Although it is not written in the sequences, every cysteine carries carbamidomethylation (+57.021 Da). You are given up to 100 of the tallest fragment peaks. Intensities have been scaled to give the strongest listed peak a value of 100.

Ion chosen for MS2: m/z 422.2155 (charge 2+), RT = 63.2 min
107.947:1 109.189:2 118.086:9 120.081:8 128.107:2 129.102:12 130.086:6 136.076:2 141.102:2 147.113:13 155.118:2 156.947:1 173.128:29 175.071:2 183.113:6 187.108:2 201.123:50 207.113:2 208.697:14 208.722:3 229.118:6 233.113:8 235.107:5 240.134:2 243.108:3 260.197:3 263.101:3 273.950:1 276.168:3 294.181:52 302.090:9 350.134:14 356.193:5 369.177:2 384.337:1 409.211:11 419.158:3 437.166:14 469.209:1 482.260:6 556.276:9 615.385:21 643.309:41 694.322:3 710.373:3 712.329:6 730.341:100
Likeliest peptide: ISSFDFK
How sure: 99%
PTMs: none; Precursor mass error: -1.2 ppm; Explained intensity: 77%; Bonds covered: 6 of 6; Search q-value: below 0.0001; Order not fixed by the main ion series: none
Peak identities: 120.081 imm(F); 129.102 y1-H2O; 130.086 y1-NH3; 147.113 y1; 173.128 a2; 175.071 internal SS; 183.113 b2-H2O; 201.123 b2; 207.113 internal SF-CO; 235.107 internal SF; 263.101 internal FD; 276.168 y2-H2O; 294.181 y2; 350.134 internal SFD; 409.211 y3; 437.166 internal SSFD; 556.276 y4; 643.309 y5; 712.329 y6-H2O; 730.341 y6

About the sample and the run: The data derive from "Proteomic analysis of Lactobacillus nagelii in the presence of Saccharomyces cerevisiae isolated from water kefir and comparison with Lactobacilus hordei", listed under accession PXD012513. Recorded for this sample: organism: Liquorilactobacillus hordei; strain: TMW 1.1822; material: whole culture cells; treatment: none (single culture); time: 10 hour; medium: water kefir medium. Protease used: trypsin. Fragmentation was carried out by HCD, with Q Exactive HF as the instrument.